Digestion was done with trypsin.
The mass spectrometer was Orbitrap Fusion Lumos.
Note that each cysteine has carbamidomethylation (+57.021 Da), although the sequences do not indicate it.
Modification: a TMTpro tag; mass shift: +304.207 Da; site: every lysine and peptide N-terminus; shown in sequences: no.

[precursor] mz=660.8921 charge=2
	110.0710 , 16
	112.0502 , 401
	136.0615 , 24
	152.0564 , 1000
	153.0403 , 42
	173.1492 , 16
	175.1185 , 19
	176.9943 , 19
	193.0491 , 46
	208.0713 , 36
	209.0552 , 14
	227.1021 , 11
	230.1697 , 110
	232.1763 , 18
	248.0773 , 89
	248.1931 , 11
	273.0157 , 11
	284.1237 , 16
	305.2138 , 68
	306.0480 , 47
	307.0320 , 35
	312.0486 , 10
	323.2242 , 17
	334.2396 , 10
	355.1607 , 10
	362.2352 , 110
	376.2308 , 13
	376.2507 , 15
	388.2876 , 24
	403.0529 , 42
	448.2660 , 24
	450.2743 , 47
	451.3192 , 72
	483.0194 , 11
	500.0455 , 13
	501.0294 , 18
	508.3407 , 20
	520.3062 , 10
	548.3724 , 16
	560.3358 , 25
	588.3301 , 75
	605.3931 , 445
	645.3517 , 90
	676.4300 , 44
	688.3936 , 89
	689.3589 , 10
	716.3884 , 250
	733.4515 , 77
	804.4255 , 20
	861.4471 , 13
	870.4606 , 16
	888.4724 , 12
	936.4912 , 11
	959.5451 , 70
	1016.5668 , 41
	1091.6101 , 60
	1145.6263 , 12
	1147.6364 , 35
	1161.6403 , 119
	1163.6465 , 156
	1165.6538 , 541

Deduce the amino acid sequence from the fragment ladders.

A precursor at m/z 660.8921 with charge 2+ means a neutral mass of 1319.770 Da.

y series, C-terminal residue first, counted from water plus a proton (19.018):
y1 451.3192: +432.3014 = K(+304.21)
y2 508.3407: +57.0215 = G
y3 605.3931: +97.0524 = P
y4 676.4300: +71.0369 = A
y5 733.4515: +57.0215 = G
y7 959.5451: +226.0936 = a gap (could be E + P, in either order)
From the final y ion to the full peptide (MH+): 361.23 = G with the terminal +304.21

Starting from a proton (1.007), the b series reads from the N-terminus:
b1 362.2352: +361.2279 = G with the terminal +304.21
b3 588.3301: +226.0949 = a gap (could be E + P, in either order)
b4 645.3517: +57.0216 = G
b5 716.3884: +71.0367 = A
b7 870.4606: +154.0722 = a gap (could be G + P, in either order)
Delta (MH+ - H2O - last b): 432.31 = K(+304.21)

So far the sequence reads G[226.0949]GAPGK, with masses in place of the unread parts.

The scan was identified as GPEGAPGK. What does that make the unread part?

226.0949 = PE (calculated 226.095)
Total: 1319.769 Da calculated, 1319.770 Da from the precursor.

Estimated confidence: 0.99
Peaks accounted for: 605.3931 y3; 716.3884 b5; 362.2352 b1; 645.3517 b4; 688.3936 a5; 733.4515 y5; 588.3301 b3; 451.3192 y1; 959.5451 y7; 305.2138 cleaved tag; 676.4300 y4; 560.3358 a3; 508.3407 y2; 284.1237 internal PEG; 870.4606 b7; 334.2396 a1; 355.1607 internal PEGA